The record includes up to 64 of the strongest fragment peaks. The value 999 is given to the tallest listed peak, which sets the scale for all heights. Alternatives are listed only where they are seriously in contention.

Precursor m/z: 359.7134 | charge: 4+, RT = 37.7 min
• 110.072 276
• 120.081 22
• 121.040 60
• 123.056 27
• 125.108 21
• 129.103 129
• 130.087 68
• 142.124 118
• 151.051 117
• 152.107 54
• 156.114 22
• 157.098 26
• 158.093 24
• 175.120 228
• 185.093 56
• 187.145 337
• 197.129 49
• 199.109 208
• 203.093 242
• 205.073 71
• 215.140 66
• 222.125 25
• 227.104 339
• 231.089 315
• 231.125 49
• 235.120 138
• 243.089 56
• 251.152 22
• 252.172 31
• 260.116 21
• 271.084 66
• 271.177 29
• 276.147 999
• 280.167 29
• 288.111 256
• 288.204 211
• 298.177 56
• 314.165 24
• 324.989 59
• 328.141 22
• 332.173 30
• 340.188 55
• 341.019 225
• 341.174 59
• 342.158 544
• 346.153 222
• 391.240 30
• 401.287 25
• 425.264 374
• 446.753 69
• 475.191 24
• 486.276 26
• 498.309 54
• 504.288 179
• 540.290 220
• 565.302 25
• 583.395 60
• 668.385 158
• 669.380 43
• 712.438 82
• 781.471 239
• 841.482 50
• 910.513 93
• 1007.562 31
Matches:
- LTTIPELKDHLR | 99%
Modifications: none
Calculated monoisotopic mass: 1434.8195 Da
Error: +3.5 ppm
Intensity explained: 35%
Bonds covered: 9 of 11
From protein: Fermitin family homolog 3 (FERMT3, Q86UX7)
Position in protein: 346-357
Precursor neutral mass: 1434.824 Da
Annotation: 110.07 = imm H | 158.09 = y1-NH3 | 175.12 = y1 | 187.15 = a2 | 197.13 = b2-H2O | 215.14 = b2 | 271.18 = y2-NH3 | 288.20 = y2 | 298.18 = b3-H2O | 340.19 = IPE internal | 391.24 = y6^2 | 425.26 = y3 | 446.75 = y7-H2O^2 | 504.29 = y8^2 | 540.29 = y4 | 668.39 = y5 | 781.47 = y6 | 910.51 = y7 | 1007.56 = y8

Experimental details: Sample origin: Homo sapiens. Peptide fragmentation: HCD.